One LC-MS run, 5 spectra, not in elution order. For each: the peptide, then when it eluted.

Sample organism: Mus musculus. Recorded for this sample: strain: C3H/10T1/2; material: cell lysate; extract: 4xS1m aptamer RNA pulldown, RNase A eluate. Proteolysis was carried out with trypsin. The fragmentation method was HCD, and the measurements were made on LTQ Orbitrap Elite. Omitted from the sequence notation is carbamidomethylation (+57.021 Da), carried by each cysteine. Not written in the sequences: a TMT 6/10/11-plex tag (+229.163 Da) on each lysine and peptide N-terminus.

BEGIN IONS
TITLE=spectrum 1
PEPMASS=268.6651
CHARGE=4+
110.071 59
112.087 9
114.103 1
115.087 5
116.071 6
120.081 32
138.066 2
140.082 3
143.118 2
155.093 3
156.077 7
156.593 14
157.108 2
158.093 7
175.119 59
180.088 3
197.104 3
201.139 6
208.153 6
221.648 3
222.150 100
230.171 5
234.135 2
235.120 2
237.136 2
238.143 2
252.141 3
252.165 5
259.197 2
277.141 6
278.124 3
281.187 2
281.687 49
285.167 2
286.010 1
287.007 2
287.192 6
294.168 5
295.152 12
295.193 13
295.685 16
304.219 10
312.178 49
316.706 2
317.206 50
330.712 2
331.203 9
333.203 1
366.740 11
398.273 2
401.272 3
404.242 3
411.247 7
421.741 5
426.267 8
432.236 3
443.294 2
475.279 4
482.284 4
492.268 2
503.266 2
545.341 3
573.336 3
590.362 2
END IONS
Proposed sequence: GRFAVHR (99%)
Fragment ions:
H immonium: 110.071
R-NH3 immonium: 112.087
F immonium: 120.081
y2++: 156.593
y1-H2O: 157.108
y1-NH3: 158.093
y1: 175.119
b2++: 222.150
tag ion: 230.171
internal VH: 237.136
a1: 259.197
b1: 287.192
y2-H2O: 294.168
y2-NH3: 295.152
b3++: 295.685
y2: 312.178
b4++: 331.203
y3: 411.247
b2-NH3: 426.267
b2: 443.294
y4: 482.284
b3-NH3: 573.336
b3: 590.362
Retention time: 109.0 min

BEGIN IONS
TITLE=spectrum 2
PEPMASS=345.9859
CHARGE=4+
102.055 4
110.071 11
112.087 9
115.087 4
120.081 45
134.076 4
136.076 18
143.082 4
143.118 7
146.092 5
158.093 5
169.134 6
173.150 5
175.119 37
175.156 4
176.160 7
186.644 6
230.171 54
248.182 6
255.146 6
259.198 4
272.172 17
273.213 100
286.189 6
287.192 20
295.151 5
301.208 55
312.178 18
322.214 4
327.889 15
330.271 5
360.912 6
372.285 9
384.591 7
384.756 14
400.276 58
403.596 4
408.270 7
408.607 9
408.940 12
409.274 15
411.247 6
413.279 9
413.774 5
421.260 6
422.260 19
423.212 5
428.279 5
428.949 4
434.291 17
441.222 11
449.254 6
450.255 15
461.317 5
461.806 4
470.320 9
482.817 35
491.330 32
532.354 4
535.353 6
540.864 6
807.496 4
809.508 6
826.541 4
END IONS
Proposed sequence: AVPVKRPR (98%)
Fragment ions:
R-NH3 immonium: 112.087
y1-NH3: 158.093
y1: 175.119
tag ion: 230.171
y2-NH3: 255.146
y2: 272.172
a1: 273.213
b1: 301.208
y6+++: 327.889
y7+++: 360.912
a2: 372.285
y4-NH3++: 384.756
b2: 400.276
y3-NH3: 411.247
y5-NH3++: 434.291
y6-NH3++: 482.817
y6++: 491.330
y7-NH3++: 532.354
y7++: 540.864
Retention time: 115.4 min

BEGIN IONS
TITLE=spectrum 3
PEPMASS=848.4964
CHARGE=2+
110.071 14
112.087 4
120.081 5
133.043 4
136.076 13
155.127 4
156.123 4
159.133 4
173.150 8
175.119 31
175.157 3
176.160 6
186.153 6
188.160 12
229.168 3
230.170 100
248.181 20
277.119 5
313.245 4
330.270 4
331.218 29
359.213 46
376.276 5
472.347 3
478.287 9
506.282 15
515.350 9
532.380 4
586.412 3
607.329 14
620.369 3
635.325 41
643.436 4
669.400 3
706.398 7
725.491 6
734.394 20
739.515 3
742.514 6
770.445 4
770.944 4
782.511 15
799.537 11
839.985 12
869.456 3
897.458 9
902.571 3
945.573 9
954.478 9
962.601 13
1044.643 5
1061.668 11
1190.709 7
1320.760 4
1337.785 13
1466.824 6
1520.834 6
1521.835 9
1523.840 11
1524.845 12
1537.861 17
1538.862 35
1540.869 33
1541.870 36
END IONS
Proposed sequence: EFEVYGPIKR (99%)
Fragment ions:
R-NH3 immonium: 112.087
F immonium: 120.081
Y immonium: 136.076
y1: 175.119
tag ion: 230.170
internal FE: 277.119
a1: 331.218
b1: 359.213
a2: 478.287
b2: 506.282
y2-NH3: 515.350
y2: 532.380
a3: 607.329
b3: 635.325
y9++: 669.400
a4: 706.398
y4-NH3: 725.491
b4: 734.394
y4: 742.514
y5-NH3: 782.511
y5: 799.537
precursor-NH3++: 839.985
a5: 869.456
b5: 897.458
y6-NH3: 945.573
b6: 954.478
y6: 962.601
y7-NH3: 1044.643
y7: 1061.668
y8: 1190.709
y9-NH3: 1320.760
y9: 1337.785
Retention time: 147.4 min

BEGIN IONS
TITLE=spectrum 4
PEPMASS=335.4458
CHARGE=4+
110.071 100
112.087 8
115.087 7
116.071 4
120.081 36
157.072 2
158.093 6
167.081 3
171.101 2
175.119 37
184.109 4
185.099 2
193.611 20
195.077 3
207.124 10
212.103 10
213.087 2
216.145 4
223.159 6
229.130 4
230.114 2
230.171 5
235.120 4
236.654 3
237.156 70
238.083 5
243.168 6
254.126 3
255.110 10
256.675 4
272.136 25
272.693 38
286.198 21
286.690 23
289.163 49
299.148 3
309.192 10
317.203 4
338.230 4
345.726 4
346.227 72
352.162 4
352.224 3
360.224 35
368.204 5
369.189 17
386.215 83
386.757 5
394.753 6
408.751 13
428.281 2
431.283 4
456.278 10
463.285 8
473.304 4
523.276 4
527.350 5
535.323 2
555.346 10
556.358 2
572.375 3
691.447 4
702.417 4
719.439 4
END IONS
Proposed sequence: SRVFPHPNR (99%)
Fragment ions:
H immonium: 110.071
R-NH3 immonium: 112.087
F immonium: 120.081
y1-NH3: 158.093
y1: 175.119
internal PN-CO: 184.109
y3-NH3++: 185.099
y3++: 193.611
internal PH-CO: 207.124
internal PN: 212.103
tag ion: 230.171
internal PH: 235.120
b2++: 237.156
y2-NH3: 272.136
b3++: 286.690
y2: 289.163
b1: 317.203
b4++: 360.224
y3-H2O: 368.204
y3-NH3: 369.189
y3: 386.215
b5++: 408.751
b2-NH3: 456.278
b2: 473.304
y4: 523.276
b3-NH3: 555.346
b3: 572.375
a4: 691.447
b4-NH3: 702.417
b4: 719.439
Retention time: 111.6 min

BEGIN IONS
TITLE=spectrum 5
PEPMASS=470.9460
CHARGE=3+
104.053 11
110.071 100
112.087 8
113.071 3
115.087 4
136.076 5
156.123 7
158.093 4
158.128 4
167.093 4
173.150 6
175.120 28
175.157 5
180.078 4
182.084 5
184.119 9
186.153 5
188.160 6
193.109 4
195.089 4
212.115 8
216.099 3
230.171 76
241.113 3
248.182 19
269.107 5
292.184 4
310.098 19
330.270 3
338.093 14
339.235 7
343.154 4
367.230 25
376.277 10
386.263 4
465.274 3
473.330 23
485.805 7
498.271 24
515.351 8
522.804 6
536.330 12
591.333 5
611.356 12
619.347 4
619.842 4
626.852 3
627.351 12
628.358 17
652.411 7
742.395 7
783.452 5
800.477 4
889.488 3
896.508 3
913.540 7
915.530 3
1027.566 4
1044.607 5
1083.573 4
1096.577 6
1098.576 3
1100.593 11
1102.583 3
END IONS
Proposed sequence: HMIMHKR (95%)
Fragment ions:
M immonium: 104.053
H immonium: 110.071
R-NH3 immonium: 112.087
y1-NH3: 158.093
y1: 175.120
b1++: 184.119
tag ion: 230.171
internal MH-CO: 241.113
internal MH: 269.107
a1: 339.235
b1: 367.230
precursor-NH3+++: 465.274
b2: 498.271
y2-NH3: 515.351
y6++: 522.804
b3: 611.356
y3-NH3: 652.411
b4: 742.395
y4-NH3: 783.452
y4: 800.477
y6: 1044.607
Retention time: 111.2 min